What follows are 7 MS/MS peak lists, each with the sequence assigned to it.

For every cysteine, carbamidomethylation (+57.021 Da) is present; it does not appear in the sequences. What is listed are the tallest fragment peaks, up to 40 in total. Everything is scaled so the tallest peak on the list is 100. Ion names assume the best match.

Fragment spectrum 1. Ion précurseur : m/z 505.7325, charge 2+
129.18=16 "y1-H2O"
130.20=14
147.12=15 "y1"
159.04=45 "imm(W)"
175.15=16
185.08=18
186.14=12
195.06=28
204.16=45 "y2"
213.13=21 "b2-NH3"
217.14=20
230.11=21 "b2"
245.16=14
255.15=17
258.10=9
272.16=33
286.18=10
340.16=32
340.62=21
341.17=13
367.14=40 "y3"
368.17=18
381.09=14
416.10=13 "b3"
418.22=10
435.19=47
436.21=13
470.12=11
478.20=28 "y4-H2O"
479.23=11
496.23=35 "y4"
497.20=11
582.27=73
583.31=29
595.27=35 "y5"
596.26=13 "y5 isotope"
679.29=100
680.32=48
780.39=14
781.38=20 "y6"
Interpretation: DNWVEYGK (almost certain, 99%)
Protein's organism: Trichodesmium erythraeum
Observed mass: 1009.450 Da

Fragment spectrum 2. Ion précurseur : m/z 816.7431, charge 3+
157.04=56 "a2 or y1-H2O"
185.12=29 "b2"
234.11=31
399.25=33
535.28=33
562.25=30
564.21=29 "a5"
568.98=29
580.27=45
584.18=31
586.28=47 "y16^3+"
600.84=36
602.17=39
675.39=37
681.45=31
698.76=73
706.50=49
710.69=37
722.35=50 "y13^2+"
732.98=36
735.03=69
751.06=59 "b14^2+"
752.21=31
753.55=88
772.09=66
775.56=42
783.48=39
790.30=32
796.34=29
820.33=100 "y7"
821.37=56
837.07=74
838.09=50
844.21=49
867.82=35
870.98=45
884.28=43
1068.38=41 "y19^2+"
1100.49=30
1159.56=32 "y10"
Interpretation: AIEDYTQAIGLNPNKPEAYANR (highly likely, 90%)
Protein's organism: Trichodesmium erythraeum
Observed mass: 2447.207 Da

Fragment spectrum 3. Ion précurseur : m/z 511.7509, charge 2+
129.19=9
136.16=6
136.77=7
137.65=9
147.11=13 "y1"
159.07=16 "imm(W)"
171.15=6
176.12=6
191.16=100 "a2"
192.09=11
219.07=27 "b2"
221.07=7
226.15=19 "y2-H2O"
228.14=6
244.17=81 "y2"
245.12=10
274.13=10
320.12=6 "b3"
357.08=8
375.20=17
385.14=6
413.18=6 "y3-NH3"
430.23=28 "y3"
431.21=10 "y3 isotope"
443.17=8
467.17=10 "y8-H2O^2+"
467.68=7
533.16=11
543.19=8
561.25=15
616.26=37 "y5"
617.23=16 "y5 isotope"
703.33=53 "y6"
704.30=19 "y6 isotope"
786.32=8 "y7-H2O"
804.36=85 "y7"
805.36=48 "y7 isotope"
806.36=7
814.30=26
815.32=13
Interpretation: AFTSGEWPK (almost certain, 99%)
Protein's organism: Trichodesmium erythraeum
Observed mass: 1021.487 Da

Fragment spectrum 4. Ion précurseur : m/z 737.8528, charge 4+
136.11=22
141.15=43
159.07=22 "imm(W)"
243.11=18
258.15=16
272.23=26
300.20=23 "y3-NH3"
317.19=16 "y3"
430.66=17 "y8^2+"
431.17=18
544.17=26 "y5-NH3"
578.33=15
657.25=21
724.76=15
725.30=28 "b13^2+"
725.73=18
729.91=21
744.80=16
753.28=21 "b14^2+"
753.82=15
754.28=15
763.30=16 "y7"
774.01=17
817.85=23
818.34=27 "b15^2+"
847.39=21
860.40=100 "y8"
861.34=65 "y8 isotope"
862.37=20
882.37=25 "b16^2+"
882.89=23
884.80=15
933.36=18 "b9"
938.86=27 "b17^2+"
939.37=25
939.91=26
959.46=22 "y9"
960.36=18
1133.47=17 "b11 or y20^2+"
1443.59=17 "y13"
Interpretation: AGSGCHLHLSLWEGEQNIVPDSDEIGK (highly likely, 90%)
Protein's organism: Trichodesmium erythraeum
Observed mass: 2947.382 Da

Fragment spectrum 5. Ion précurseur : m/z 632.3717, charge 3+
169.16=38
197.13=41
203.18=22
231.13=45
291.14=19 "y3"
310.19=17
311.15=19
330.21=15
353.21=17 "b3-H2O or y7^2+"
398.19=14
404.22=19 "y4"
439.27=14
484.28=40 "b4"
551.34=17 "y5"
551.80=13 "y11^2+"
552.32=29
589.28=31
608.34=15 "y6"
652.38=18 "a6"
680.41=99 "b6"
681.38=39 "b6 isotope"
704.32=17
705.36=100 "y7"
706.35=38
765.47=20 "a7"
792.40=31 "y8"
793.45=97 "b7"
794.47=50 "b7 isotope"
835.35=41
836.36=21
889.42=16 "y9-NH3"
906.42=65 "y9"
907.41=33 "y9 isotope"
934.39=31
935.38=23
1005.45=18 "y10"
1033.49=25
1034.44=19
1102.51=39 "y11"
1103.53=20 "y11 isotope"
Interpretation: KLEIPVIPVNSPGFIGSK (almost certain, 99%)
Protein's organism: Trichodesmium erythraeum
Observed mass: 1894.093 Da

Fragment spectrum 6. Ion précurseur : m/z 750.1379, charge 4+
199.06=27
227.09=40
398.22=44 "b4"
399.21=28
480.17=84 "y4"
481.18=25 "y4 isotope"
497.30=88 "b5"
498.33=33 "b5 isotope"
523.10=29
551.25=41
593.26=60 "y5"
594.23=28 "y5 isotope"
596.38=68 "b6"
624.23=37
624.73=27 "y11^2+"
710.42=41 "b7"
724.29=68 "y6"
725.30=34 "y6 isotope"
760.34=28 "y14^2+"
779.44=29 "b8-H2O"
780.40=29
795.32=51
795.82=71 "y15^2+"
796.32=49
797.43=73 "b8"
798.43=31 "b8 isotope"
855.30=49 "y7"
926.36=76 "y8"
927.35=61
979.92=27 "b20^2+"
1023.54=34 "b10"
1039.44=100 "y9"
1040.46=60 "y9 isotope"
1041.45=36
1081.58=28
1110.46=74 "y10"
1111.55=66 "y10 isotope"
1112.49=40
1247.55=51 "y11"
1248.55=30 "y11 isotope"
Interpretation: KGIVVVNSPEGNTIAAAEHALAMMLSMSR (almost certain, 99%)
Protein's organism: Trichodesmium erythraeum
Observed mass: 2996.522 Da

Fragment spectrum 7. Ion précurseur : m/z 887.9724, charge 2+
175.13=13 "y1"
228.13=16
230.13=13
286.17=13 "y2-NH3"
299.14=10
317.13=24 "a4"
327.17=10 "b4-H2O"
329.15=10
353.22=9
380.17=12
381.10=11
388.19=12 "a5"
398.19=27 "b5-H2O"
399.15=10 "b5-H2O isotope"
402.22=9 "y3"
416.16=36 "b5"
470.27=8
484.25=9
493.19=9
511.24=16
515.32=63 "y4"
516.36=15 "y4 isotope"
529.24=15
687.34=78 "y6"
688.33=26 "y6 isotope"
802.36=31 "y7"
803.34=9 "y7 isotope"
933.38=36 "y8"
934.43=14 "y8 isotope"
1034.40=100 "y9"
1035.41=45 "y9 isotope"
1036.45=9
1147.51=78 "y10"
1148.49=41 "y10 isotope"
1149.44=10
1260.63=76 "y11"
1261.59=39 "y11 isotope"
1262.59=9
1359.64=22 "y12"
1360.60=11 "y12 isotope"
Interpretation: VSTGAVLLTMDGDLVQR (almost certain, 99%)
Protein's organism: Trichodesmium erythraeum
Observed mass: 1773.930 Da

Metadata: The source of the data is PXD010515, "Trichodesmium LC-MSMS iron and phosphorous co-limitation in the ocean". Source organism: Trichodesmium erythraeum IMS101. Sample conditions: strain: IMS101. Peptides were produced with trypsin as the protease. For these measurements the instrument was Orbitrap Fusion. MS2 resolution: low (0.5 m/z tolerance).